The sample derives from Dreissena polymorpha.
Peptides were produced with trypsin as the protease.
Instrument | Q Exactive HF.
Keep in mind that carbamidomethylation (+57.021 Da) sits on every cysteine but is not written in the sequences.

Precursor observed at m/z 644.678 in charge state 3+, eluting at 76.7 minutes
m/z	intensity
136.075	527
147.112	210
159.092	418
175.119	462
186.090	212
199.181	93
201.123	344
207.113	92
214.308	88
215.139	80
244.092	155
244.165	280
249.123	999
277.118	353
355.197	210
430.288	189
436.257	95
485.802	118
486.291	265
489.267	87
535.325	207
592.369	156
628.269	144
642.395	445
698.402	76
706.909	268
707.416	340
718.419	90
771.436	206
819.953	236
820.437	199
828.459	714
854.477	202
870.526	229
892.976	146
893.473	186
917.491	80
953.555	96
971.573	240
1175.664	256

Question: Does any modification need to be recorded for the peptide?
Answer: No.

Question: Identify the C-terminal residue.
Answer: Arginine, written R.

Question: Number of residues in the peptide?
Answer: Number of residues: 17.

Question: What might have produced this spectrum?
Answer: FENEETLVVGVLGDVRR (prob. 99%)

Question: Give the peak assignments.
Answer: 249.12 is a2; 828.46 is y15++; 175.12 is y1; 642.40 is y12++; 277.12 is b2; 707.42 is y13++ isotope; 706.91 is y13++; 819.95 is y15-NH3++; 535.33 is y10++; 771.44 is y14++; 854.48 is y8-NH3; 430.29 is y3; 893.47 is y16++ isotope; 244.09 is int(EN); 892.98 is y16++; 485.80 is y9++; 953.56 is y9-NH3; 436.26 is y8++; 215.14 is int(TL); 698.40 is y6-NH3

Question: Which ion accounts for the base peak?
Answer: The peak at m/z 249.123 is a2: the first 2 residues (FE), charge 1+, minus CO.